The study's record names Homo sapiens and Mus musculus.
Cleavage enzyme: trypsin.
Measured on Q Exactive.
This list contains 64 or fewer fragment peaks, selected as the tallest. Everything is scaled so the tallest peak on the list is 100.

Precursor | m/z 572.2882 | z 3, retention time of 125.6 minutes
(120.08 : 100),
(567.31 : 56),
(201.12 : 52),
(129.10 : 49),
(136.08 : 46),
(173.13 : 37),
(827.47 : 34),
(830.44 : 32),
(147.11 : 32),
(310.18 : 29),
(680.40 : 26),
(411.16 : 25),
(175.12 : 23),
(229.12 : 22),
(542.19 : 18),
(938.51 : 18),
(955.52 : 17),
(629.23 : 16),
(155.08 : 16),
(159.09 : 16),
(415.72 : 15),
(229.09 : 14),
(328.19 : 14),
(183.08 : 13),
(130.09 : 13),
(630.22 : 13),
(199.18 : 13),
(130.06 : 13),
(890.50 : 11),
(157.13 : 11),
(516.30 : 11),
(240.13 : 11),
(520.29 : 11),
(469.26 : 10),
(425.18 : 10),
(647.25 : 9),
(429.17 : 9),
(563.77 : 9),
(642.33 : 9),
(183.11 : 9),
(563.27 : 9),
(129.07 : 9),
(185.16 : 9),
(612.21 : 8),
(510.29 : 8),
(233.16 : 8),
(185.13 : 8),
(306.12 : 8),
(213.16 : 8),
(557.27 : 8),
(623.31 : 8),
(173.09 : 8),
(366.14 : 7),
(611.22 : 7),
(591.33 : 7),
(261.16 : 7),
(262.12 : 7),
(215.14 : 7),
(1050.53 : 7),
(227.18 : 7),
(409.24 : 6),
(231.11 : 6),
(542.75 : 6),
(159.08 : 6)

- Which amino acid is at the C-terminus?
  Residue: lysine (K).

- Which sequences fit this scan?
  1. EAGGNMSIQFLGTVYK - almost certain

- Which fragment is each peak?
  120.08: immonium F, 567.31: y(5), 201.12: internal-SI, 129.10: y(1)-18, 136.08: immonium Y, 173.13: internal-SI-28, 827.47: y(7), 147.11: y(1), 310.18: y(2), 680.40: y(6), 411.16: b(5)-18, 938.51: y(8)-17, 955.52: y(8), 629.23: b(7)-18, 229.09: internal-GGN, 183.08: b(2)-18, 130.09: y(1)-17, 630.22: b(7)-17, 469.26: y(8)-18(2+), 647.25: b(7), 429.17: b(5), 183.11: internal-SI-18, 129.07: internal-AG, 510.29: y(4), 233.16: internal-FL-28, 173.09: a(2), 261.16: internal-FL, 409.24: y(3), 159.08: internal-GT

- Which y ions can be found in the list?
  y1, y2, y3, y4, y5, y6, y7 and y8.

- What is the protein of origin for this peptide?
  Propionyl-CoA carboxylase alpha chain, mitochondrial (PCCA, P05165, Homo sapiens), residues 620 to 635; it is shared, with other genes numbering 1.

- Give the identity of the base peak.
  m/z 120.08, ion immonium F, the immonium ion of phenylalanine.

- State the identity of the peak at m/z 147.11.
  Peak at m/z 147.11, assigned y(1): the last residue (K), charge 1+.